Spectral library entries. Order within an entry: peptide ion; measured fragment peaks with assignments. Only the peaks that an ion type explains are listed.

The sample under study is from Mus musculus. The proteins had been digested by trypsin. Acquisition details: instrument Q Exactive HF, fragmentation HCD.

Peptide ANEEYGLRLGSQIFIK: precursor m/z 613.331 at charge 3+
101.072; 135 Imm-Q
102.055; 206 Imm-E
120.081; 658 Imm-F
129.102; 585 y1-H2O
130.086; 466 y1-NH3
136.076; 400 Imm-Y
147.113; 1000 y1
158.092; 92 a2
169.061; 380 b2-NH3
186.087; 605 b2
244.092; 104 internal NE
260.197; 328 y2
298.103; 228 b3-NH3
315.130; 115 b3
329.182; 201 internal SQI
407.267; 163 y3
427.143; 90 b4-NH3
595.794; 94 b11^2
616.381; 636 y11^2
697.913; 978 y12^2
762.434; 370 y13^2
817.948; 112 y14-H2O^2
826.955; 587 y14^2
827.454; 669 y14^2 M+1
883.975; 82 y15^2
884.475; 131 y15^2 M+1
Conf.: near certain